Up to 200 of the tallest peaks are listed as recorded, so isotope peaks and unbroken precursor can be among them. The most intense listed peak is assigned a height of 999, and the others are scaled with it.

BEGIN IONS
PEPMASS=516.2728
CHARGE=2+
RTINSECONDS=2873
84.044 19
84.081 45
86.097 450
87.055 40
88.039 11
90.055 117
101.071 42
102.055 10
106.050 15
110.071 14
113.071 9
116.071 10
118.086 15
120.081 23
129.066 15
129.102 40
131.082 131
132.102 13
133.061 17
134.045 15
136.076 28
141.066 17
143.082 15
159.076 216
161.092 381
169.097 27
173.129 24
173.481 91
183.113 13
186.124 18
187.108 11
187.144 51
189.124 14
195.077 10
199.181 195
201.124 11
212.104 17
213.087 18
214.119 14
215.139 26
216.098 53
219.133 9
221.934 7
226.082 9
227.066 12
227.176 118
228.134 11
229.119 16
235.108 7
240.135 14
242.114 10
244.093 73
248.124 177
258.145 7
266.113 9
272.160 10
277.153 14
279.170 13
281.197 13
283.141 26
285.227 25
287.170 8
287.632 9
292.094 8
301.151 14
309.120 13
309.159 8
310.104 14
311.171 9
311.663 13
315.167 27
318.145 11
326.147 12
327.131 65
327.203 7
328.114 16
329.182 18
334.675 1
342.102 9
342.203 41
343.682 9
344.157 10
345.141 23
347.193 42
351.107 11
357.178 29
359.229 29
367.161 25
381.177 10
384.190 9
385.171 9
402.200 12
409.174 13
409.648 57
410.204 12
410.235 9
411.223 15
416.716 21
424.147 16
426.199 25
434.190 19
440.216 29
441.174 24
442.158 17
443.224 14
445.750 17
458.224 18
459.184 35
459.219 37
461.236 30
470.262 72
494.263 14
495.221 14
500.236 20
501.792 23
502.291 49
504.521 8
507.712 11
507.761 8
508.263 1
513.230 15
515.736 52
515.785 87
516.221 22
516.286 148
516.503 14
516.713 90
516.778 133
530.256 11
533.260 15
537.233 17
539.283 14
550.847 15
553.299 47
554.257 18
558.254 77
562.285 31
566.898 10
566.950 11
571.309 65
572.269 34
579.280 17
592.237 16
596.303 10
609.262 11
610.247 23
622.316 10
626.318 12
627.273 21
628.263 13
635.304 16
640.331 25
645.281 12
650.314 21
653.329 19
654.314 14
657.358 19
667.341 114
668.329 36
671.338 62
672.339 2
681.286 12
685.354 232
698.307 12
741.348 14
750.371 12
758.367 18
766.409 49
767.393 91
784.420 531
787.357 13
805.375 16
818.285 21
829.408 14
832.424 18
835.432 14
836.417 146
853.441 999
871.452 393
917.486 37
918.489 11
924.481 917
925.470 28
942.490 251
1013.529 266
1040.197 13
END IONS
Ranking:
1. ILDQTNVSAA, high, 99%
Mods: none
Elemental formula: C43H74N12O17
Calculated mass: 1030.5295 Da
Precursor error: +1.5 ppm
Explained intensity: 68%
Source protein: Heterogeneous nuclear ribonucleoprotein U (HNRNPU, Q00839)
Protein positions: 578-587
Protein's organism: Homo sapiens
Measured neutral mass: 1030.531 Da
Explained peaks:
imm Q-NH3: 84.044
imm L/I: 86.097
imm N: 87.055
imm D: 88.039
y1: 90.055
imm Q: 101.071
SA-CO internal: 131.082
SA-H2O internal: 141.066
y2-H2O: 143.082
SA internal: 159.076
y2: 161.092
VS-H2O internal: 169.097
NV-CO internal: 186.124
VS internal: 187.108
a2: 199.181
LD-CO internal: 201.124
NV internal: 214.119
TN internal: 216.098
b2: 227.176
LD internal: 229.119
VSA-H2O internal: 240.135
DQ internal: 244.093
y3: 248.124
VSA internal: 258.145
NVS-H2O internal: 283.141
NVS internal: 301.151
TNV internal: 315.167
QTN-H2O internal: 326.147
DQT-H2O internal: 327.131
y4-H2O: 329.182
b3: 342.203
QTN internal: 344.157
DQT internal: 345.141
y4: 347.193
LDQ internal: 357.178
TNVS internal: 402.200
y5-H2O: 443.224
LDQT internal: 458.224
DQTN internal: 459.184
y5: 461.236
b4: 470.262
precursor-NH3++: 507.761
precursor-NH3++ isotope: 508.263
b5-H2O: 553.299
y6: 562.285
b5: 571.309
a6: 657.358
b6-H2O: 667.341
b6-NH3: 668.329
b6: 685.354
b7-H2O: 766.409
b7-NH3: 767.393
b7: 784.420
y8-H2O: 787.357
y8: 805.375
b8-H2O: 853.441
b8: 871.452
b9-H2O: 924.481
b9-NH3: 925.470
b9: 942.490

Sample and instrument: The sample analysed here came from Homo sapiens. Which protease was used? None; the peptides were measured undigested. Data were collected on Orbitrap Fusion.